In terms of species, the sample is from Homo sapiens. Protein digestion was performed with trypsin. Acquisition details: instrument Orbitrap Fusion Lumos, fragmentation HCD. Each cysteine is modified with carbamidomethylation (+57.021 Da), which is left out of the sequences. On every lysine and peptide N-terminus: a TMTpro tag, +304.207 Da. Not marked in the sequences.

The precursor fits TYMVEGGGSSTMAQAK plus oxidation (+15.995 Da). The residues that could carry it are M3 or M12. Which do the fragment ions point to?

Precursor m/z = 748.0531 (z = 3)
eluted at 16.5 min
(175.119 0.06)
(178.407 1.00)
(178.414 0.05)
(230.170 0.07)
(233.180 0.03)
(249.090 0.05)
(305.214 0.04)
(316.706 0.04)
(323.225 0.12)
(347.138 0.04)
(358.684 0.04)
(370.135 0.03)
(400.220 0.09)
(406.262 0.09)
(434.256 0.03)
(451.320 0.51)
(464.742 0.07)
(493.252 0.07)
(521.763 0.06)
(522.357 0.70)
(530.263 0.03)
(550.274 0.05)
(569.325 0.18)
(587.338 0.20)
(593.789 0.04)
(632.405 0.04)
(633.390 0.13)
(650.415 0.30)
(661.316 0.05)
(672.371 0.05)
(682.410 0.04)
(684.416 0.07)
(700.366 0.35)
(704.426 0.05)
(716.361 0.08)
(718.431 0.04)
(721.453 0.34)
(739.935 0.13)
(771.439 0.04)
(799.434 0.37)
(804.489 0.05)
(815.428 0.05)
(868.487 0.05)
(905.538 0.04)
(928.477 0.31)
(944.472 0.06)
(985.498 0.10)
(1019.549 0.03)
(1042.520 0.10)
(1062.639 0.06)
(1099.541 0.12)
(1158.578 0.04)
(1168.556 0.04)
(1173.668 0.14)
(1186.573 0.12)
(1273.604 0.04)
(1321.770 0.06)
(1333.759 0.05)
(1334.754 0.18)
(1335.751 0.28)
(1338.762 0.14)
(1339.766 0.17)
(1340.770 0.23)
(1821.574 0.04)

The location is M12: TYMVEGGGSSTM[Oxidation]AQAK. The assignment to M12 agrees with b3 at 700.366, b4 at 799.434 and b5 at 928.477, while the assignment to M3 does not.

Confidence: 99%
Fragment matches:
- y1, 451.32
- y2, 522.36
- y3, 650.42
- y4, 721.45
- y5, 868.49
- b1, 406.26
- b2, 569.33
- b3, 700.37
- b4, 799.43
- b5, 928.48
- b6, 985.50
- b7, 1042.52
- b8, 1099.54
- b9, 1186.57
- b10, 1273.60
- y3-H2O, 632.41
- y3-NH3, 633.39
- y4-NH3, 704.43
- y5-CH4SO, 804.49
- y6-CH4SO, 905.54
- b9-H2O, 1168.56
- a3, 672.37
- a4, 771.44
- a9, 1158.58
- int. TM[Oxidation], 249.09
- int. M[Oxidation]AQ, 347.14
- intact tag, 305.21